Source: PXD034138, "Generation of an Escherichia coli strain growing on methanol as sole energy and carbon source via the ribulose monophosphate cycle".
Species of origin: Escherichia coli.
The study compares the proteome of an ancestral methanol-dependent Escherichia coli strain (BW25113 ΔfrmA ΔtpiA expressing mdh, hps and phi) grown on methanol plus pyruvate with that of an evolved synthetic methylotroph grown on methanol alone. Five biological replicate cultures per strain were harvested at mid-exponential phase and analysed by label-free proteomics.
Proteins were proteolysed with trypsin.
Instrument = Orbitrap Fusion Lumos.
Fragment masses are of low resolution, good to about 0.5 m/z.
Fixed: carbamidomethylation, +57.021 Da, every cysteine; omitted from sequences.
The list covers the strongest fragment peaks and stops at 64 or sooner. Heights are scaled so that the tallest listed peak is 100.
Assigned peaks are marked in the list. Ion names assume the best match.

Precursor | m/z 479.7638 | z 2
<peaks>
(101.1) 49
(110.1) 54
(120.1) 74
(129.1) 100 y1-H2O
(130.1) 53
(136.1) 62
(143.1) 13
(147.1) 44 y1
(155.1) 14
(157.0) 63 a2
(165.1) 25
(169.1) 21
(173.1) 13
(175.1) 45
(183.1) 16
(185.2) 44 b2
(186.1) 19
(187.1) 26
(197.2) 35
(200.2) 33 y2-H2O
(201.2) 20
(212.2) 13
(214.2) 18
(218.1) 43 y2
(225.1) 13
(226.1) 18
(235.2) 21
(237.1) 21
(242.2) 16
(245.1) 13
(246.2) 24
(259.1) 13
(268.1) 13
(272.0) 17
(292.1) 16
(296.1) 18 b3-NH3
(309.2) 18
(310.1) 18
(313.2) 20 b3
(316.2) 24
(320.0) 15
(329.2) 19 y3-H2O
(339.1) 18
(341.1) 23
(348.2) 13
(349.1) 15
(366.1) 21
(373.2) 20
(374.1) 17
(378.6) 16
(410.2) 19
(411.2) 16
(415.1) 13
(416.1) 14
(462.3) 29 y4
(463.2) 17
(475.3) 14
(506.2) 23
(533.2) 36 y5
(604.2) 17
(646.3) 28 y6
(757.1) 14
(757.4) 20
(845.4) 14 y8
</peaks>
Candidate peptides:
  LAQLADEAK - high
Mods: none; Molecular formula: C41H71N11O15; Monoisotopic mass: 957.5131 Da; Intensity explained: 30%; Observed mass: 957.513 Da; Stretches of unproven order: D6-E7